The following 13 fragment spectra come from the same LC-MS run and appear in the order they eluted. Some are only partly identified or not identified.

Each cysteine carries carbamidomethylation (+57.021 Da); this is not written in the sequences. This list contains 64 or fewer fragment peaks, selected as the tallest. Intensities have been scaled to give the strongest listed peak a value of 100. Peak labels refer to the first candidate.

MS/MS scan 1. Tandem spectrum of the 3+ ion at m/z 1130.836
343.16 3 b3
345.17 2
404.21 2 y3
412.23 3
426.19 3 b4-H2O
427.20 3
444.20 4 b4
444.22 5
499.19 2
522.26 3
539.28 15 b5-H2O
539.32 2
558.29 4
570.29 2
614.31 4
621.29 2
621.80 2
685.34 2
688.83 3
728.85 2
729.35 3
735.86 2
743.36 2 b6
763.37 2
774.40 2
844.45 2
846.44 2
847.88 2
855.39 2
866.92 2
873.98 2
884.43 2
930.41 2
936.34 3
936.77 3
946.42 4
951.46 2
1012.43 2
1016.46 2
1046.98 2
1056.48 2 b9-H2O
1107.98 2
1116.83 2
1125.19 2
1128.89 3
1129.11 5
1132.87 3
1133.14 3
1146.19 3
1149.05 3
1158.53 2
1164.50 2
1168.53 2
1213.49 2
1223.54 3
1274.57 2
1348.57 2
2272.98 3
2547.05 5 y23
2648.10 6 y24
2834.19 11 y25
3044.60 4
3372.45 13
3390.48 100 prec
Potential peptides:
1. DNLTLWTS(+27.99)DIQGDGEEQSKTAPQDAEEEKQ, probability 10%
2. DNLTLWTSDIQGDGEEQS(+27.99)KTAPQDAEEEKQ, probability 10%
3. DNLTLWTSDIQGDGEEQSKTAPQDAEEEK(+27.99)Q, probability 5%
4. none of these, probability 75%
These differ only in where the modification sits.
Neutral mass: 3389.486 Da

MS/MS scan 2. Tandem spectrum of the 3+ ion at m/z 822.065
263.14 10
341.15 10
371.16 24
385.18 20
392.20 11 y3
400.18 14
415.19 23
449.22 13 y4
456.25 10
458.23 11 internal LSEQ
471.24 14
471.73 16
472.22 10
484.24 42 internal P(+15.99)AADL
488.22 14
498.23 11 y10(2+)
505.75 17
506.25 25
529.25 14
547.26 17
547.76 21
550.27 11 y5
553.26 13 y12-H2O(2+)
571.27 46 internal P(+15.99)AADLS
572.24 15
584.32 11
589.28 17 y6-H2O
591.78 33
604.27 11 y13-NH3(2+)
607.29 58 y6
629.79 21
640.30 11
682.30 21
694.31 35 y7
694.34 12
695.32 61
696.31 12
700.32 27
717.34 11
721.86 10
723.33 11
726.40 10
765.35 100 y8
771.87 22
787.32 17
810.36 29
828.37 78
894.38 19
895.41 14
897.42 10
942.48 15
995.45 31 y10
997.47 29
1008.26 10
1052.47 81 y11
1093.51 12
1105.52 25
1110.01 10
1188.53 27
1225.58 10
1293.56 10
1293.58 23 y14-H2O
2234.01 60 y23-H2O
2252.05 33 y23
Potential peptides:
1. VIP(+15.99)AADLSEQISTAGTEASGTGNMK, probability 35%
2. none of these, probability 65%
Neutral mass: 2463.173 Da

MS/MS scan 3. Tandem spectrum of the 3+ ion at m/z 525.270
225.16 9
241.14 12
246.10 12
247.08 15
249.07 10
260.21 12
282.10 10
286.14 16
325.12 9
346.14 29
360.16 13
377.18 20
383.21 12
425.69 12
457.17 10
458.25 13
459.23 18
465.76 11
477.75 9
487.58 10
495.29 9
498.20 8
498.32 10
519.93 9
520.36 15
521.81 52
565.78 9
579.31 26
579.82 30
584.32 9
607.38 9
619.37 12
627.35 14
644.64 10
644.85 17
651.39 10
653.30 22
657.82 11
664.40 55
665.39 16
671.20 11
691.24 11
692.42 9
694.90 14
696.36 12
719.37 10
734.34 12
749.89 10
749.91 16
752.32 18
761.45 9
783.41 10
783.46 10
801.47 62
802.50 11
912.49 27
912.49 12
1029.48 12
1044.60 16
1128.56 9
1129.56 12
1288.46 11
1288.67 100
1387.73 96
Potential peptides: not identified
Neutral mass: 1572.788 Da

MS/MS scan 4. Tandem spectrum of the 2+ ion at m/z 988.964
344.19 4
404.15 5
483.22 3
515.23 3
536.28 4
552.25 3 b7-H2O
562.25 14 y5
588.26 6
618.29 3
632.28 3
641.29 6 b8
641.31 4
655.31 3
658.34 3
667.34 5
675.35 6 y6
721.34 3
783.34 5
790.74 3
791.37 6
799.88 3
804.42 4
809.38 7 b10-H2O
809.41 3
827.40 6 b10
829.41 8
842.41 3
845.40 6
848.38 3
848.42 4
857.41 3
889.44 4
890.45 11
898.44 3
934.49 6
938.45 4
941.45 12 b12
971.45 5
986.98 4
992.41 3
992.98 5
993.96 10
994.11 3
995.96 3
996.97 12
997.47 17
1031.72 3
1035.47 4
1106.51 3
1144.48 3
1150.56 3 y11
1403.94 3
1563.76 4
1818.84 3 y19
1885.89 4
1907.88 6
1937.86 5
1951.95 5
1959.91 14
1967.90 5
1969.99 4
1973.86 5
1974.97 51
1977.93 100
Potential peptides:
1. GTGGVD(-18.01)TASVGGVFDISNADR, probability 10%
2. GTGGVDTAS(-18.01)VGGVFDISNADR, probability 10%
3. GTGGVDT(-18.01)ASVGGVFDISNADR, probability 5%
4. GT(-18.01)GGVDTASVGGVFDISNADR, probability 5%
5. none of these, probability 70%
These differ only in where the modification sits.
Neutral mass: 1975.913 Da

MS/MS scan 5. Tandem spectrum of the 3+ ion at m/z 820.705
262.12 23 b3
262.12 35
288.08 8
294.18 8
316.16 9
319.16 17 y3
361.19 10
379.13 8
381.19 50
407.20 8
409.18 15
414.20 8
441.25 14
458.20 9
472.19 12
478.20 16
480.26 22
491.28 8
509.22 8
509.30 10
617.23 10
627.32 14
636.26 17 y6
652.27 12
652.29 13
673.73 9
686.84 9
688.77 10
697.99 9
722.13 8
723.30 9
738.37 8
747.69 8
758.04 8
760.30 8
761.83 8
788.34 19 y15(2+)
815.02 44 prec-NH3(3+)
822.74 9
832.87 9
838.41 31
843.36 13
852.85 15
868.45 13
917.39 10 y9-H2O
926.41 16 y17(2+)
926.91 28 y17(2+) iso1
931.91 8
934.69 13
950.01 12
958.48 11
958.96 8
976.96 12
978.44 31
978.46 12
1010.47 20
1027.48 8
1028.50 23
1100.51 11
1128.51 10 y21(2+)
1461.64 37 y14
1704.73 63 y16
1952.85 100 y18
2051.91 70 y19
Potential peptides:
1. GFGFVTFENPDDAKDALEGMN(+0.98)GK, probability 85%
2. none of these, probability 15%
Intensity explained: 41%; Neutral mass: 2459.093 Da

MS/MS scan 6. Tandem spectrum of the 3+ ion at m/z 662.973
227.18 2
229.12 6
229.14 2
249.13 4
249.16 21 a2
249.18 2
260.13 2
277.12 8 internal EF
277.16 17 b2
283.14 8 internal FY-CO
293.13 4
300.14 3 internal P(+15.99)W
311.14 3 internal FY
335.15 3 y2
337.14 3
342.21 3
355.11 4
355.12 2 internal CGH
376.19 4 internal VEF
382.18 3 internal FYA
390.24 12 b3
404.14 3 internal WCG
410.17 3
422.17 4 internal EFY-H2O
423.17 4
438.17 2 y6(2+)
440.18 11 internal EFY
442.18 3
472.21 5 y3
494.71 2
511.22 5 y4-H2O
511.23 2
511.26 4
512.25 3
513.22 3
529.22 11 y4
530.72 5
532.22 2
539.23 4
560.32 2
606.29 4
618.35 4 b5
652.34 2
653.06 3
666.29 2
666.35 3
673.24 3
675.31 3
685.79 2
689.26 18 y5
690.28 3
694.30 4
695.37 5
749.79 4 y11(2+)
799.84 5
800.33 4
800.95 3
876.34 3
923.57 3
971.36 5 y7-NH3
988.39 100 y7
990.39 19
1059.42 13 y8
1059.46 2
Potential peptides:
1. YLLVEFYAP(+15.99)WCGHCR, probability 80%
2. YLLVEFYAPW(+15.99)CGHCR, probability 10%
These differ only in where the modification sits.
Neutral mass: 1985.897 Da

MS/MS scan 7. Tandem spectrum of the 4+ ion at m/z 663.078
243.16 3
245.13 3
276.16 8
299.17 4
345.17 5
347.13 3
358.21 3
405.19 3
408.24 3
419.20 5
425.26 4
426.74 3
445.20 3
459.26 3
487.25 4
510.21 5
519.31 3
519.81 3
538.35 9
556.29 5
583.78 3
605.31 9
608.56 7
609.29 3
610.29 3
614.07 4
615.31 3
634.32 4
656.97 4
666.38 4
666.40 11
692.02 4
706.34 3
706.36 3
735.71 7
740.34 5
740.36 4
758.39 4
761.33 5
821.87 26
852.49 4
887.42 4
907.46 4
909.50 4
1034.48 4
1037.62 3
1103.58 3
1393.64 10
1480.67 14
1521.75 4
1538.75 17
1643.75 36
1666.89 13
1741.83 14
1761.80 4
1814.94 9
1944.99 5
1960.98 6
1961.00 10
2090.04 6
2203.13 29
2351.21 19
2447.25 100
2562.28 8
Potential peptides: unknown
Neutral mass: 2648.283 Da

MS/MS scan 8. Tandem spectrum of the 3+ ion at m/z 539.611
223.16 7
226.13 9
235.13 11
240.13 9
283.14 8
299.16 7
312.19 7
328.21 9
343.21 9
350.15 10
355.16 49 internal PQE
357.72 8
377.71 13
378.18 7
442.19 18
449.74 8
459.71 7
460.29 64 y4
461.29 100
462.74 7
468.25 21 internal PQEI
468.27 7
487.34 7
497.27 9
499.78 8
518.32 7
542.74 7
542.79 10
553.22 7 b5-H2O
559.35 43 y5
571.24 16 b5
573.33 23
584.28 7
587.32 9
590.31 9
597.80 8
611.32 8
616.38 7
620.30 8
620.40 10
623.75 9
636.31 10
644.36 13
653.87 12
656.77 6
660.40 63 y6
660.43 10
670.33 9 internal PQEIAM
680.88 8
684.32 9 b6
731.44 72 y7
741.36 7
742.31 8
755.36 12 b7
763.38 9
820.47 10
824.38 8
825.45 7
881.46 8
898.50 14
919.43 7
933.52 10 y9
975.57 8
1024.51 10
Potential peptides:
1. N(+0.98)TPQEIAMATVTALR, probability 75%
2. NTPQ(+0.98)EIAMATVTALR, probability 20%
These differ only in where the modification sits.
Neutral mass: 1615.811 Da

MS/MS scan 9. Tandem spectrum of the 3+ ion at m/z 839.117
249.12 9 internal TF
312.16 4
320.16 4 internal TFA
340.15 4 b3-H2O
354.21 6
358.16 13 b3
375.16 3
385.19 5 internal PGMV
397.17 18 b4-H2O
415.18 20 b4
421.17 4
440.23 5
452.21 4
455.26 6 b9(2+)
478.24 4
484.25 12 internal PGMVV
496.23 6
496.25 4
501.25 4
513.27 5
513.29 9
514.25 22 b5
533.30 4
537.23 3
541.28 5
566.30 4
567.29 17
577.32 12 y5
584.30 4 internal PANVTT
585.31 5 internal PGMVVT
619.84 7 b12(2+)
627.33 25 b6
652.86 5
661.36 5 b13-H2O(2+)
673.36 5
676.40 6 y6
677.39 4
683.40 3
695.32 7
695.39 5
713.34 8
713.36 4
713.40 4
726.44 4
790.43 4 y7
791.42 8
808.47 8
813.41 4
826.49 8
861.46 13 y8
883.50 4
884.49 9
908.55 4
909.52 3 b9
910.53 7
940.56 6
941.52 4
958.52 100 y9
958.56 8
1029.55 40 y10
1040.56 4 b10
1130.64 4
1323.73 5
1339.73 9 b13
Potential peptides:
1. (+27.99)-VETGVLKPGMVVTFAPANVTTEVK, probability 90%
Intensity explained: 61%; Neutral mass: 2514.329 Da

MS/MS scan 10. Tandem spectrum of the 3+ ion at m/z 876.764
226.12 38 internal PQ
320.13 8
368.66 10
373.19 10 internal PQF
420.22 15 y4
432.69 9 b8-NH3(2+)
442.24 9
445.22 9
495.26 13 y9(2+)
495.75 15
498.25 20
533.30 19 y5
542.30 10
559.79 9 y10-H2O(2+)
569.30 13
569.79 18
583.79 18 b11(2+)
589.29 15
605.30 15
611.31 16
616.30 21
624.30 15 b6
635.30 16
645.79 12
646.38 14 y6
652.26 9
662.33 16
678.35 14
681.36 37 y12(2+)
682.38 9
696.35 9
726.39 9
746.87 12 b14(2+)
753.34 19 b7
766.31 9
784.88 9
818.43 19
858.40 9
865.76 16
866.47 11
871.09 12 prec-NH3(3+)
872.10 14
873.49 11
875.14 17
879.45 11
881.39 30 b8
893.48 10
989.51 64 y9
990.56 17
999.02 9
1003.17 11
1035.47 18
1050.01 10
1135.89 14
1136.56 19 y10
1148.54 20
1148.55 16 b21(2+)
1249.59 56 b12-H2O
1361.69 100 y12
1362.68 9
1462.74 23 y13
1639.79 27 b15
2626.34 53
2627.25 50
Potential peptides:
1. GHSGWVT(+27.99)QIATTPQFPDMILSASR, probability 20%
2. (+27.99)-GHSGWVTQIATTPQFPDMILSASR, probability 10%
3. none of these, probability 70%
These differ only in where the modification sits.
Neutral mass: 2627.270 Da

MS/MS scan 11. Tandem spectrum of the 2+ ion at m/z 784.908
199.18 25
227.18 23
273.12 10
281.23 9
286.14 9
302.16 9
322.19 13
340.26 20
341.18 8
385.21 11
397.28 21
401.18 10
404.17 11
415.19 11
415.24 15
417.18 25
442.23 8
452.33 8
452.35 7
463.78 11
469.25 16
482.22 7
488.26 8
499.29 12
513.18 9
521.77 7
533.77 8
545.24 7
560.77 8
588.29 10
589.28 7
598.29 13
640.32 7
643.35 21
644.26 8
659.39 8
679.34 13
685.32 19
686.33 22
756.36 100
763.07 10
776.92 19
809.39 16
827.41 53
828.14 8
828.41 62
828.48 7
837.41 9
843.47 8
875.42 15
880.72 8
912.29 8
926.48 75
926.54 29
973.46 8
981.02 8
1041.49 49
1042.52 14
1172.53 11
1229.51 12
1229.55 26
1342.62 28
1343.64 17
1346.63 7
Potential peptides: unknown
Neutral mass: 1567.801 Da

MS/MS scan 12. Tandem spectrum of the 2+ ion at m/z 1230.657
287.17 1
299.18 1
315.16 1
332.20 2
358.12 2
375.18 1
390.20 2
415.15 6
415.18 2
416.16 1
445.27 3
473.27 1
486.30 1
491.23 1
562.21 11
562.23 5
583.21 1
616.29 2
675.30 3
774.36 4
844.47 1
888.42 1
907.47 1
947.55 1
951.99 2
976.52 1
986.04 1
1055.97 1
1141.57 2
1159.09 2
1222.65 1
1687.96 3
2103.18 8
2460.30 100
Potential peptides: unidentified
Neutral mass: 2459.299 Da

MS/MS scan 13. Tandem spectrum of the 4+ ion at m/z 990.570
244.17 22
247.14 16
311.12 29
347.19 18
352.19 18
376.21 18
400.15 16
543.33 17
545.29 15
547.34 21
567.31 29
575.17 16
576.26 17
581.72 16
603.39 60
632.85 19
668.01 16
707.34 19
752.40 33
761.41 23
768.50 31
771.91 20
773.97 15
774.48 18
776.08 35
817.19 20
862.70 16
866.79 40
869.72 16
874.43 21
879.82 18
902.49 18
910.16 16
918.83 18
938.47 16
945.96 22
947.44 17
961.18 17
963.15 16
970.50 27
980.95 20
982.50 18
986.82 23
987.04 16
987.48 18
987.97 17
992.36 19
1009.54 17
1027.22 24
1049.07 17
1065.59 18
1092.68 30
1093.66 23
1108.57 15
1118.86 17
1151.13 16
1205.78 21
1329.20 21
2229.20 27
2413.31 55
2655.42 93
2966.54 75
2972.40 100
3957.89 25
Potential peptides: none found
Neutral mass: 3958.251 Da

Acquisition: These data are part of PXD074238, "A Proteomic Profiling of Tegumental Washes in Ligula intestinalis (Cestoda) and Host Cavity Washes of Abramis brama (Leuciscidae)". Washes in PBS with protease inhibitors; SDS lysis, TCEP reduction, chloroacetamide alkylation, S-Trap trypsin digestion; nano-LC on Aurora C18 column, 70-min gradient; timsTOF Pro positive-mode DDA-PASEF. Experimental condition: extract: PBS wash with protease inhibitors. Proteolysis: trypsin. Instrument = timsTOF Pro.